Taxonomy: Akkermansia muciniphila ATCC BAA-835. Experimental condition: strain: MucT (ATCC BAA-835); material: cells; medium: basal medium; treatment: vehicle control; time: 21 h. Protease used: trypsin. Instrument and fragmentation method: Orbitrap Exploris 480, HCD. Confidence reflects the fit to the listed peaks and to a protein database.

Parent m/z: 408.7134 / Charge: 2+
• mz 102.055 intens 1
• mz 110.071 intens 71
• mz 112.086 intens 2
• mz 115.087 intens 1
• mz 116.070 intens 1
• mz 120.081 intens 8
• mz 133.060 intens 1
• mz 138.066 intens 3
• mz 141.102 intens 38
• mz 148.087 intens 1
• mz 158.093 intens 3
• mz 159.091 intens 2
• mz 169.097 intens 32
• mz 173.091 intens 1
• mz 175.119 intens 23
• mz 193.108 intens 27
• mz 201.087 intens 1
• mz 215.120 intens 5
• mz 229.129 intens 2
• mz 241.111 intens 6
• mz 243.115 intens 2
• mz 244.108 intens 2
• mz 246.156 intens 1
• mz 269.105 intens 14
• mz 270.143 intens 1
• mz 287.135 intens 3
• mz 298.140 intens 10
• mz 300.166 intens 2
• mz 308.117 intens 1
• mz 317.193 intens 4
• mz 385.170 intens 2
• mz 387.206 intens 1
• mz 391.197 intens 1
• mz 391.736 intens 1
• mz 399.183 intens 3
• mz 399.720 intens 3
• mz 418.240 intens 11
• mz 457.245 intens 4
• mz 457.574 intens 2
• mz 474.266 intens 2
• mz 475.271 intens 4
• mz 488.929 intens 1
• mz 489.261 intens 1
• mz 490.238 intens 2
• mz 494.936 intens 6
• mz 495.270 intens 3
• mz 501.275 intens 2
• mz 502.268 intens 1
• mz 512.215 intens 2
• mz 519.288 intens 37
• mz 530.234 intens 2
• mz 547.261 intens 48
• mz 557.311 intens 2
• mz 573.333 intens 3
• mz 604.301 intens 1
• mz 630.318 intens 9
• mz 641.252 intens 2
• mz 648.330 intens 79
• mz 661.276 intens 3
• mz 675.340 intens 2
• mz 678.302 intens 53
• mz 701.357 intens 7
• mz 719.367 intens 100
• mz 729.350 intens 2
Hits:
#1 PAETTAAR (near certain)
PTMs: none
Elemental formula: C33H57N11O13
Precursor error: -1.8 ppm
Matched intensity: 55%
Bond coverage: 7 of 7
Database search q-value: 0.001
Cleavage: one end was not made by the enzyme
Order not shown by the fragments: none
Fragment assignments: 175.119 is y1; 246.156 is y2; 317.193 is y3; 418.240 is y4; 519.288 is y5; 648.330 is y6; 719.367 is y7; 169.097 is b2; 298.140 is b3; 399.183 is b4; 158.093 is y1-NH3; 229.129 is y2-NH3; 300.166 is y3-NH3; 501.275 is y5-H2O; 630.318 is y6-H2O; 701.357 is y7-H2O; 141.102 is a2; 270.143 is a3; 173.091 is internal TA; 201.087 is internal AE; 102.055 is immonium E; 112.086 is immonium R-NH3